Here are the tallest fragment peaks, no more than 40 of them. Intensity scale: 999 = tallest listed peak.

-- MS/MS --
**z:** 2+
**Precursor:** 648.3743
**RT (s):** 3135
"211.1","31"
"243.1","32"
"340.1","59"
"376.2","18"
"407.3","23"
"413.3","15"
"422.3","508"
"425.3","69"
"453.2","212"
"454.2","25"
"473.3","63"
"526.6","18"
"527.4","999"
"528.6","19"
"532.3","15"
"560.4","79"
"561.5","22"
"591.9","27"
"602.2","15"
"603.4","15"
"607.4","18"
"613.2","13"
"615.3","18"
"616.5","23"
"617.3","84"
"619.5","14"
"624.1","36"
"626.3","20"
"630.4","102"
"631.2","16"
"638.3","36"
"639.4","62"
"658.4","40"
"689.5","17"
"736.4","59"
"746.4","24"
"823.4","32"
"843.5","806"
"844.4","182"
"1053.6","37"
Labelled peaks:
- y(1) +K(tmt), 376.2
- y(2) +P, 473.3
- y(3) +S, 560.4
- y(5) +GE, 746.4
- y(6) +P, 843.5
- y(6)++, 422.3
- y(8) +PI, 1053.6
- y(8)++, 527.4
- y(9)++ +E, 591.9
- b(2) +IE, 243.1
- b(3) +P, 340.1
- b(4) +I, 453.2
- b(7) +PGE, 736.4
- b(8) +S, 823.4
- b(5)-H2O, 532.3
- a(4), 425.3
- p-H2O++, 639.4
- b(4) isotope, 454.2
- y(3) isotope, 561.5
- y(6) isotope, 844.4
Possible sequences: {"IEPIPGESPK(tmt)": "firm"}
Mods: a TMT 6/10/11-plex tag on K10
Molecular formula: C56[13C]4H99N12[15N]O18
Calculated monoisotopic mass: 1294.7336 Da
Matched intensity: 85%
Backbone bonds with an ion: 8 of 9
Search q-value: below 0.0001
Source protein: Eukaryotic translation initiation factor 5B (EIF5B, O60841)
Location: 1161-1170
Species: Homo sapiens
Neutral mass: 1294.734 Da
Residues whose order the peaks leave open: G6-E7

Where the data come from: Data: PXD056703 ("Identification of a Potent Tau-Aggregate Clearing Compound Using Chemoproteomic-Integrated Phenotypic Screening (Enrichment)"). The specimen is from Homo sapiens. Recorded for this sample: strain: SH-SY5Y; material: cell lysate; extract: streptavidin enrichment of probe-labelled proteins. Digest: trypsin. For these measurements the instrument was Orbitrap Fusion Lumos and fragmentation was done by CID. Fragment masses are of low resolution, good to about 0.5 m/z.